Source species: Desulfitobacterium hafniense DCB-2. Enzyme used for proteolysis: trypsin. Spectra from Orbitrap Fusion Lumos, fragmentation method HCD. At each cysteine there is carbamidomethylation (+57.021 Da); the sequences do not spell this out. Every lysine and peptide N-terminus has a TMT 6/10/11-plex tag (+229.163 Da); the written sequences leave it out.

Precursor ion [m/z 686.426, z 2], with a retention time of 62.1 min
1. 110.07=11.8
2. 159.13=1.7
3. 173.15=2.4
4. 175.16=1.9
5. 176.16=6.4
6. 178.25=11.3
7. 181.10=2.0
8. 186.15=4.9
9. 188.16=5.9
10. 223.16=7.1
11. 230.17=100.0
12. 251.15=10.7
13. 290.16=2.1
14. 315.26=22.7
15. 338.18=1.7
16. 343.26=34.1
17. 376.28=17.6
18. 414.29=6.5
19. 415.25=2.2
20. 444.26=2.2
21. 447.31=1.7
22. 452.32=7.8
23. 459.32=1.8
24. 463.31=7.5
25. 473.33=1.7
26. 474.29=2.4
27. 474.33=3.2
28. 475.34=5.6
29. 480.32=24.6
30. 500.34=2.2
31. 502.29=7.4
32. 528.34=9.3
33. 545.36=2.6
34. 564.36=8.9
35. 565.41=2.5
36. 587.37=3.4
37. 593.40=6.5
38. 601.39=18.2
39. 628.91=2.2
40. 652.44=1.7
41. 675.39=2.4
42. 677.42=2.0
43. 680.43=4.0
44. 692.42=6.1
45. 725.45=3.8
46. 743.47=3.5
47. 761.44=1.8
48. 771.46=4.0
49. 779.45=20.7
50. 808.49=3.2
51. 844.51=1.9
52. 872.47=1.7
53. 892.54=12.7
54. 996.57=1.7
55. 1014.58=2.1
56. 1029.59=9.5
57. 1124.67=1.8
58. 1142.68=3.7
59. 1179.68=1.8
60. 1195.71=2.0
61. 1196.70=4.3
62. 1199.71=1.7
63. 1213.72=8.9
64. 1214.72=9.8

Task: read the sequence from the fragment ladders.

Precursor: m/z 686.426; charge: 2+; neutral mass: 1370.837 Da.

In the y series, reading runs from the C-terminus and begins at water plus a proton (19.018):
y1 376.28: +357.26 = K(+229.16)
y2 463.31: +87.03 = S
y3 564.36: +101.05 = T
y4 692.42: +128.06 = Q
y5 779.45: +87.03 = S
y6 892.54: +113.09 = L/I
y7 1029.59: +137.05 = H
Step from the last y ion to MH+: 342.25 = L/I with the terminal +229.16

b ions in order from the N-terminus, measured from a proton (1.007):
b1 343.26: +342.25 = L/I with the terminal +229.16
b2 480.32: +137.06 = H
b3 593.40: +113.08 = L/I
b4 680.43: +87.03 = S
b5 808.49: +128.06 = Q
b7 996.57: +188.08 = a gap consistent with G + M, or S + T
(MH+ - H2O) less the final b ion: 357.26 = K(+229.16)

The matched peptide reads LHLSQTSK and has a calculated mass of 1370.829 Da. The ladders do not distinguish L from I.

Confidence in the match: very high
Peak identities: y1 at 376.28, y2 at 463.31, y3 at 564.36, y4 at 692.42, y5 at 779.45, y6 at 892.54, y7 at 1029.59, b1 at 343.26, b2 at 480.32, b3 at 593.40, b4 at 680.43, b5 at 808.49, b7 at 996.57, y4-NH3 at 675.39, y5-H2O at 761.44, a1 at 315.26, a2 at 452.32, a3 at 565.41, a4 at 652.44, prec-H2O^2+ at 677.42, int. HL-CO at 223.16, int. HL at 251.15, int. HLS at 338.18, immonium H at 110.07, tag ion at 230.17